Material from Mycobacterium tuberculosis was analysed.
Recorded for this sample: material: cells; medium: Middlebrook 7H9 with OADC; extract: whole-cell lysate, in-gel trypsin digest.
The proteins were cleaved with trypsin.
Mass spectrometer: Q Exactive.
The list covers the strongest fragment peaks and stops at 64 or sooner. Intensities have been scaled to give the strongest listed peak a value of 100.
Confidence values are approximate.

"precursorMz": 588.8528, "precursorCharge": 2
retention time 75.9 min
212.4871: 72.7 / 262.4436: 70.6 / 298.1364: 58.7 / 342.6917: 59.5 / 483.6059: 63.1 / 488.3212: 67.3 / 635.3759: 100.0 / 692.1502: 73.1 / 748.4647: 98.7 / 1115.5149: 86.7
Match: LSDLLFILSR
Certainty: 0.90
Calculated mass: 1175.6914 Da; Precursor error: -0.3 ppm; Backbone bonds with an ion: 3 of 9; From protein: Corrinoid adenosyltransferase (Rv1314c, P9WP99); Residues: 165-174; Species: Mycobacterium tuberculosis; Observed mass: 1175.691 Da
Assignments: 298.14 [b(3)-H2O] | 488.32 [y(4)] | 635.38 [y(5)] | 748.46 [y(6)]